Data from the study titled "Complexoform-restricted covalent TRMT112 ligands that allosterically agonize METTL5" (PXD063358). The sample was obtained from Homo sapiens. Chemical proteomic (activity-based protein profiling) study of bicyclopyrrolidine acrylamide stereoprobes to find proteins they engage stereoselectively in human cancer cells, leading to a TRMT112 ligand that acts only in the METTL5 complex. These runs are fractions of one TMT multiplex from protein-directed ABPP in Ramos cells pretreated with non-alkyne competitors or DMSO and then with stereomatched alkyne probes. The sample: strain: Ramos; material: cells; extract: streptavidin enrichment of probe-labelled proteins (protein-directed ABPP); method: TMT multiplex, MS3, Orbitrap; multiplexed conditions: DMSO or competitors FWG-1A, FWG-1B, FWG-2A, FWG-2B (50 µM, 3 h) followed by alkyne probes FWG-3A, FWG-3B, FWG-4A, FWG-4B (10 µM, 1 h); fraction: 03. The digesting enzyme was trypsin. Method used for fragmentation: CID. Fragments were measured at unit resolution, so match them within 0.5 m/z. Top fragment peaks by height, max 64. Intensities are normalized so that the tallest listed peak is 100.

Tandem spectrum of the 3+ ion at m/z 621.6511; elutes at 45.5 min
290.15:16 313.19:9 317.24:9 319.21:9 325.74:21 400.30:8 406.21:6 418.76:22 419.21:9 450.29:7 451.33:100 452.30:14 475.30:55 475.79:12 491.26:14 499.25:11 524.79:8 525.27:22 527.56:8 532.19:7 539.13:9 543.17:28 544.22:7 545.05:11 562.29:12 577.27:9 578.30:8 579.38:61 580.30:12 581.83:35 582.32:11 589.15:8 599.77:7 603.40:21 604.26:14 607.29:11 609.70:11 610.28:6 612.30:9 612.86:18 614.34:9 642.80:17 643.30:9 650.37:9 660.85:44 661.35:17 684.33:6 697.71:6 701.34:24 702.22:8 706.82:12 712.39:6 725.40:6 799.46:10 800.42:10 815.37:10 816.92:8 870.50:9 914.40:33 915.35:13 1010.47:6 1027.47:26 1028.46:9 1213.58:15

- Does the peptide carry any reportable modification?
  Yes - a TMTpro tag on K15.

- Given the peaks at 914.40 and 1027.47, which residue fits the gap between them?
  The distance between the peaks is 113.07, which fits the residue mass of leucine or isoleucine (L/I), 113.08.

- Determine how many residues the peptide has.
  Its length is 15 residues.

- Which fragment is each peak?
  y1 (451.33), y2 (579.38), y3 (650.37), y3 2+ (325.74), y5 2+ (418.76), y6 2+ (475.30), y7 2+ (524.79), y8 2+ (581.83), y10 2+ (660.85), y11 2+ (725.40), y13 2+ (816.92), b5 (543.17), b7 (701.34), b8 (815.37), b9 (914.40), b10 (1027.47), b12 (1213.58), b12 2+ (607.29), b13 2+ (642.80), b14 2+ (706.82), b6-H2O (612.30), b7-NH3 (684.33), b10-NH3 (1010.47), y1 13C (452.30), b5 13C (544.22), y2 13C (580.30), b7 13C (702.22), b9 13C (915.35), b10 13C (1028.46)

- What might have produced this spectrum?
  * DDPSQSANVLGEAQK[+304.2071] (99%)